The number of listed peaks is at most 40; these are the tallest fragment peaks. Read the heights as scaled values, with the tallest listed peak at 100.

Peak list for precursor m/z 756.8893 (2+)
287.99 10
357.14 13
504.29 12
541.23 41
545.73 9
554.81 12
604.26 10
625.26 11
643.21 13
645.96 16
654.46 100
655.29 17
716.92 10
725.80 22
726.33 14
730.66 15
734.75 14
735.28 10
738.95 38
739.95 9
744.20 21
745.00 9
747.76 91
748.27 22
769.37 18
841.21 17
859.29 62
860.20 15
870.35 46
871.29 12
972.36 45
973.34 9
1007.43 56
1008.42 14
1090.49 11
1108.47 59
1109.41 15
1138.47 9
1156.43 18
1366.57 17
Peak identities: y3 +PLK 357.14, y5 +PS 541.23, y6 +L 654.46, y7 +D 769.37, y8 +T 870.35, y9 +H 1007.43, y9²⁺ 504.29, y10 +T 1108.47, y10²⁺ 554.81, y11²⁺ +V 604.26, b6 643.21, b7 +T 744.20, b8 +D 859.29, b9 +L 972.36, b11 +PS 1156.43, b13 +PL 1366.57, y10-H2O 1090.49, y10-H2O²⁺ 545.73, y12-H2O²⁺ 645.96, b3-H2O 287.99, b6-H2O 625.26, b8-H2O 841.21, b11-H2O 1138.47, precursor-H2O²⁺ 747.76, y6 M+1 655.29, b7 M+1 745.00, b8 M+1 860.20, y8 M+1 871.29, b9 M+1 973.34, y9 M+1 1008.42, y10 M+1 1109.41
Candidate: TCTVTHTDLPSPLK (confidence 99%)
Mods: none
Elemental formula: C65H109N17O22S
Theoretical neutral mass: 1511.7654 Da
Share of listed intensity explained: 84%
Cleavages seen: 9 of 13
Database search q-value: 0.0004
Cleavage: one end was not made by the enzyme

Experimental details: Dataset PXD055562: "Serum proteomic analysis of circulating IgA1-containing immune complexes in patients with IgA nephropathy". The sample is from Homo sapiens. The protease used was trypsin. Tandem mass spectra were obtained on LTQ Orbitrap Velos. Fragment tolerance: 0.5 m/z.